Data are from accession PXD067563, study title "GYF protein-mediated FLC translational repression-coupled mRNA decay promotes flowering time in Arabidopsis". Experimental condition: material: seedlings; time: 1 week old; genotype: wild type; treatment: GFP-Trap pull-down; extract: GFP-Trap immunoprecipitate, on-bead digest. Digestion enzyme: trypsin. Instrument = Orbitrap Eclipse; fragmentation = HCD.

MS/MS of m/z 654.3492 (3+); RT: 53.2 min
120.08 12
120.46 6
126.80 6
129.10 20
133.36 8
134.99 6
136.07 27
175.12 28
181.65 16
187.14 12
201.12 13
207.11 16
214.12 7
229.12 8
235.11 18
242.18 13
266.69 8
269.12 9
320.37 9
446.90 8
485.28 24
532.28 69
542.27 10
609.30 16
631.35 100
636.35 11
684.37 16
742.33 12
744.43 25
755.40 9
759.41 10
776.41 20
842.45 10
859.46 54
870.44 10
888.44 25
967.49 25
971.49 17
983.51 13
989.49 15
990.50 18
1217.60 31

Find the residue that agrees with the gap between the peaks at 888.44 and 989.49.
That is a gap of 101.05, so it matches threonine (T) (residue mass 101.05).

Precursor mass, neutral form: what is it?
(m/z − 1.00728) × 3 = 1960.026 Da.

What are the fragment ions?
136.07: immonium Y
175.12: y1+
201.12: internal-LD-CO
207.11: a2+
214.12: internal-VN
229.12: internal-LD
235.11: b2+
242.18: internal-LK
532.28: y5+
609.30: b11++
631.35: y6+
744.43: y7+
859.46: y8+
870.44: b8-H2O+
888.44: b8+
971.49: b9-H2O+
989.49: b9+
990.50: b9+ M+1
1217.60: b11+

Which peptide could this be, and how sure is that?
YALKPDAETLDIVNTAAR (99%)

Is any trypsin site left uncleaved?
The peptide contains none.

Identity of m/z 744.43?
For m/z 744.43, the assignment is y7+: the last 7 residues (IVNTAAR), charge 1+.

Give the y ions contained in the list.
y1, y5, y6, y7 and y8.

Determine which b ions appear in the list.
b2, b8, b9 and b11.